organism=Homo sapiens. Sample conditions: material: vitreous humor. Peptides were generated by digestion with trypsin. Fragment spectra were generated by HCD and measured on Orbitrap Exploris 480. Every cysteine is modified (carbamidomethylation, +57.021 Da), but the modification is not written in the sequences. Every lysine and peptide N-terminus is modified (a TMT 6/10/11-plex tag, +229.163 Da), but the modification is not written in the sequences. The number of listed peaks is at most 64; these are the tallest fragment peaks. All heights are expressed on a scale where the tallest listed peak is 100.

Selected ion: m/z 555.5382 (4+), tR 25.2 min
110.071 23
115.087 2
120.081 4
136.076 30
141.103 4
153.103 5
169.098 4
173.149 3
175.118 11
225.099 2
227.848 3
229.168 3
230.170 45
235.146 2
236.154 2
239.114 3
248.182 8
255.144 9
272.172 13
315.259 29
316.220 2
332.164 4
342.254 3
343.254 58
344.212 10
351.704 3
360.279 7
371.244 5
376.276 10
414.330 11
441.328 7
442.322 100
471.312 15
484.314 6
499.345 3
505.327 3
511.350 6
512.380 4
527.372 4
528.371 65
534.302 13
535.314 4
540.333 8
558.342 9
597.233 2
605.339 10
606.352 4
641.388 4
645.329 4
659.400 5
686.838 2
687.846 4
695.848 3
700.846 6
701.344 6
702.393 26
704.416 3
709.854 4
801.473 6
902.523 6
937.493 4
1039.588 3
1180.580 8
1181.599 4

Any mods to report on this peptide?
No, nothing to report.

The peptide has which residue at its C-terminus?
R, arginine.

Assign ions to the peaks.
* 110.071 = imm H
* 136.076 = imm Y
* 141.103 = internal PA-CO
* 169.098 = internal PA
* 175.118 = y1
* 230.170 = cleaved tag
* 239.114 = internal HT
* 255.144 = y2-NH3
* 272.172 = y2
* 315.259 = a1
* 332.164 = internal PAY
* 343.254 = b1
* 351.704 = y6++
* 371.244 = y3
* 471.312 = b2
* 534.302 = y4
* 540.333 = b3-H2O
* 558.342 = b3
* 605.339 = y5
* 641.388 = b4-H2O
* 659.400 = b4
* 700.846 = b10-H2O++
* 701.344 = b10-NH3++
* 702.393 = y6
* 709.854 = b10++
* 801.473 = y7
* 902.523 = y8
* 937.493 = b6
* 1039.588 = y9
* 1180.580 = b8

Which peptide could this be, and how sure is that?
IQSTYDQDHTVPAYVPR (prob. 0.99)

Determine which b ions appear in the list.
b1, b2, b3, b4, b6, b8 and b10.